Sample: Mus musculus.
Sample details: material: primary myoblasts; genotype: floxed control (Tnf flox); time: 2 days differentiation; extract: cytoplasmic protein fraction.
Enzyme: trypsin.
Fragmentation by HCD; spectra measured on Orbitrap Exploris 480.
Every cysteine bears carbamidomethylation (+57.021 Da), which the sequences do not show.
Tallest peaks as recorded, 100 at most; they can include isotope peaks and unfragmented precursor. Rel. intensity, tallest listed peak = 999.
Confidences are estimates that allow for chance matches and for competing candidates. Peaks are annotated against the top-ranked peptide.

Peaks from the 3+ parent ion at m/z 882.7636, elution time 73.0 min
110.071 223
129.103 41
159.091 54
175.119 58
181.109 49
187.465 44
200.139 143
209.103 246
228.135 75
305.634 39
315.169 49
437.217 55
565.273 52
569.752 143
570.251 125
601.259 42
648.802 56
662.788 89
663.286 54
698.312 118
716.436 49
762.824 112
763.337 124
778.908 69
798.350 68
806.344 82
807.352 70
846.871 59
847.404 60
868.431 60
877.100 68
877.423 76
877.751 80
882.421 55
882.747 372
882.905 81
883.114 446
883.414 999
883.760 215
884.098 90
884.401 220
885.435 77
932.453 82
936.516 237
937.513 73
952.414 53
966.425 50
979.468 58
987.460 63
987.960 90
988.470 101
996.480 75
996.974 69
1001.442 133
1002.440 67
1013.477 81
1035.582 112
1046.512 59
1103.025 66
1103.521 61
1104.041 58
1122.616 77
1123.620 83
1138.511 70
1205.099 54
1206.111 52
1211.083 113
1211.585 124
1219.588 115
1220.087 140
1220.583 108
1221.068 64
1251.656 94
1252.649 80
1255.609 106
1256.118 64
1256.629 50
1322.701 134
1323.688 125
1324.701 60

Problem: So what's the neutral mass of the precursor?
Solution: The value is 2645.269 Da, the product of (m/z − 1.00728) and 3.

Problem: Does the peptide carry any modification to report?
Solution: No, none.

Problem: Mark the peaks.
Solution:
175.12: y1 +R
716.44: y6
936.52: y8 +GY
1035.58: y9 +V
1122.62: y10 +S
1251.66: y11 +E
1322.70: y12 +A
1219.59: y21++
209.10: b2 +HA
437.22: b4 +LD
565.27: b5 +Q
1001.44: b9
1138.51: b10 +H
569.75: b10++
662.79: b11++ +W
698.31: b12++ +A
762.82: b13++ +E
806.34: b14++ +S
884.40: b16++ +VG
1211.08: y21-NH3++
798.35: b7-NH3
846.87: b15-H2O++
181.11: a2
110.07: imm. H
159.09: imm. W
570.25: b10++ iso1
663.29: b11++ iso1
937.51: y8 iso1
1002.44: b9 iso1
1123.62: y10 iso1
1211.59: y21-NH3++ iso1
1220.09: y21++ iso1
1220.58: y21++ iso2
1252.65: y11 iso1

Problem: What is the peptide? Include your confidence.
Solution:
#1 HALDQYSGEHWAESVGYLEVSLR, probability 99%